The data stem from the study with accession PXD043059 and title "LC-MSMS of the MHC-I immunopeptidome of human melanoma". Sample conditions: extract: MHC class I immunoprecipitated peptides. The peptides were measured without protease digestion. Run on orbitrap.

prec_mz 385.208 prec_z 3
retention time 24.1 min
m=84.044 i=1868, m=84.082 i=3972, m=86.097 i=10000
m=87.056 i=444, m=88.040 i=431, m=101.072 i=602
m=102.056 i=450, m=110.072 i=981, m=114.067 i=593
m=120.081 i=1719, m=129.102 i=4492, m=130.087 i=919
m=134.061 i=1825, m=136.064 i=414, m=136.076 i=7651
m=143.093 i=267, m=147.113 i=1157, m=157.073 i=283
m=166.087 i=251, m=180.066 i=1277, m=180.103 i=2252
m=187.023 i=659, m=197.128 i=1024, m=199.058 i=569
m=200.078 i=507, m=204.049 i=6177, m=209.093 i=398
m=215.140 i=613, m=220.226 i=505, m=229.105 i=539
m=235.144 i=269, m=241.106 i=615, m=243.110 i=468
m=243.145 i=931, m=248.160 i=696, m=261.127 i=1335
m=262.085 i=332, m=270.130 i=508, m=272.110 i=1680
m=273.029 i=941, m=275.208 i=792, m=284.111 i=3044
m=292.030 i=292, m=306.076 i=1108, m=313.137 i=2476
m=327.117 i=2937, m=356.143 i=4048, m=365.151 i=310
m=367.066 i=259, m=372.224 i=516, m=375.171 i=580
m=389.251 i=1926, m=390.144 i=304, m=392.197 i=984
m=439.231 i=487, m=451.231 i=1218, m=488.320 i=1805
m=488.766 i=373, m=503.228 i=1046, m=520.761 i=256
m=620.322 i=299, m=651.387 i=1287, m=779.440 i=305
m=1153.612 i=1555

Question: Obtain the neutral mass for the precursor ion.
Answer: Neutral mass = 3 × (m/z − 1.00728) = 1152.602 Da.

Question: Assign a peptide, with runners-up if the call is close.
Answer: LM[Oxidation]NQYVNKK - 99%

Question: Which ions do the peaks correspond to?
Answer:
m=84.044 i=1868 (imm Q-NH3), m=84.082 i=3972 (imm K-NH3), m=86.097 i=10000 (imm L/I)
m=87.056 i=444 (imm N), m=88.040 i=431 (?), m=101.072 i=602 (imm Q)
m=102.056 i=450 (?), m=110.072 i=981 (?), m=114.067 i=593 (?)
m=120.081 i=1719 (?), m=129.102 i=4492 (y(1)-H2O), m=130.087 i=919 (y(1)-NH3)
m=134.061 i=1825 (?), m=136.064 i=414 (?), m=136.076 i=7651 (imm Y)
m=143.093 i=267 (?), m=147.113 i=1157 (y(1)), m=157.073 i=283 (?)
m=166.087 i=251 (?), m=180.066 i=1277 (?), m=180.103 i=2252 (?)
m=187.023 i=659 (?), m=197.128 i=1024 (b(2)-CH4SO), m=199.058 i=569 (?)
m=200.078 i=507 (?), m=204.049 i=6177 (?), m=209.093 i=398 (?)
m=215.140 i=613 (?), m=220.226 i=505 (?), m=229.105 i=539 (?)
m=235.144 i=269 (?), m=241.106 i=615 (?), m=243.110 i=468 (?)
m=243.145 i=931 (?), m=248.160 i=696 (?), m=261.127 i=1335 (b(2))
m=262.085 i=332 (?), m=270.130 i=508 (?), m=272.110 i=1680 (?)
m=273.029 i=941 (?), m=275.208 i=792 (y(2)), m=284.111 i=3044 (?)
m=292.030 i=292 (?), m=306.076 i=1108 (?), m=313.137 i=2476 (?)
m=327.117 i=2937 (?), m=356.143 i=4048 (?), m=365.151 i=310 (?)
m=367.066 i=259 (?), m=372.224 i=516 (y(3)-NH3), m=375.171 i=580 (b(3))
m=389.251 i=1926 (y(3)), m=390.144 i=304 (M[Oxidation]NQ internal), m=392.197 i=984 (?)
m=439.231 i=487 (b(4)-CH4SO), m=451.231 i=1218 (?), m=488.320 i=1805 (y(4))
m=488.766 i=373 (y(8)-CH4SO++), m=503.228 i=1046 (b(4)), m=520.761 i=256 (y(8)++)
m=620.322 i=299 (?), m=651.387 i=1287 (y(5)), m=779.440 i=305 (y(6))
m=1153.612 i=1555 (parent)

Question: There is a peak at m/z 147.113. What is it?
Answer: mz=147.113; ion=y(1); description=the last residue (K), charge 1+